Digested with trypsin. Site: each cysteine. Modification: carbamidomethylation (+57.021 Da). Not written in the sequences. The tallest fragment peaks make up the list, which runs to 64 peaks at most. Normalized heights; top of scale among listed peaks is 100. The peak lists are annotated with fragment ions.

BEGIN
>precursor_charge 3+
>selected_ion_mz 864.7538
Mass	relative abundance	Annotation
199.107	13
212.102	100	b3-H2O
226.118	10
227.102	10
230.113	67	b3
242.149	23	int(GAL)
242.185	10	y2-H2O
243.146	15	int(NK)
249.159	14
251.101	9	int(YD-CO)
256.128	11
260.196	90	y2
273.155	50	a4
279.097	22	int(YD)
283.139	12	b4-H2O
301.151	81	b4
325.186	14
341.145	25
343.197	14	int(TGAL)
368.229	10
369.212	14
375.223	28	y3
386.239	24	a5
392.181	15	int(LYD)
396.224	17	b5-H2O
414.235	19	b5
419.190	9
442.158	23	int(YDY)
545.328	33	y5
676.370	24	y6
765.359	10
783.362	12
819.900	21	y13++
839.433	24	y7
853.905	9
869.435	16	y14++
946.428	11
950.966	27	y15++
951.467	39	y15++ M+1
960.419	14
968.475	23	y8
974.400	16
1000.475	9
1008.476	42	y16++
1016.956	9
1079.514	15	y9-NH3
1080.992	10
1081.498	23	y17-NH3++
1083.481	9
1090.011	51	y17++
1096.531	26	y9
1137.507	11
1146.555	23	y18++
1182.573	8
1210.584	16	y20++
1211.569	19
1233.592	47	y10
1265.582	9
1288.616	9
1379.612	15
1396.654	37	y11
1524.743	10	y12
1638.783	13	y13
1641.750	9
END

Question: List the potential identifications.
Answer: ATGALYDYVNKYHQEYMGLDLK, probability 99%

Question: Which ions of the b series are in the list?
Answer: b3, b4 and b5.

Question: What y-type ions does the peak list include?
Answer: y2, y3, y5, y6, y7, y8, y9, y10, y11, y12, y13, y14, y15, y16, y17, y18 and y20.